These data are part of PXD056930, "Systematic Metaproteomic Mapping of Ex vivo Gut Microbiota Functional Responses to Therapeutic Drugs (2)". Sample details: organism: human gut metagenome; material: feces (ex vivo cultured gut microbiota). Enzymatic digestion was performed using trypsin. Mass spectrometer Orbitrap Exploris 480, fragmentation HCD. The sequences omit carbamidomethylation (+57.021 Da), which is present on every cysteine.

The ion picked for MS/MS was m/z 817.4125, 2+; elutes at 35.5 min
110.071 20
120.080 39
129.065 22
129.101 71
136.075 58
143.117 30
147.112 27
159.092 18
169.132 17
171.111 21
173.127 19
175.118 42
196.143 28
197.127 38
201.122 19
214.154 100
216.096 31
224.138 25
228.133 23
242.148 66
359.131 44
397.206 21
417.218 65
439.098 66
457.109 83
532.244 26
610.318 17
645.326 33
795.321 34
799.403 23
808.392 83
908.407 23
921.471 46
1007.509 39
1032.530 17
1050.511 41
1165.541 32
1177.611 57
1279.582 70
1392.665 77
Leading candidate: QIINDELYLDGNAR [near certain, 99%]
Mods: none
Error: -0.2 ppm
Share of listed intensity explained: 49%
Bond coverage: 10 of 13
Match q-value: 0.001
Assignments:
mz,ion
175.12,y1
417.22,y4
532.24,y5
645.33,y6
808.39,y7
921.47,y8
1050.51,y9
1165.54,y10
1279.58,y11
1392.67,y12
242.15,b2
224.14,b2-H2O
214.15,a2
228.13,int IN
136.08,imm Y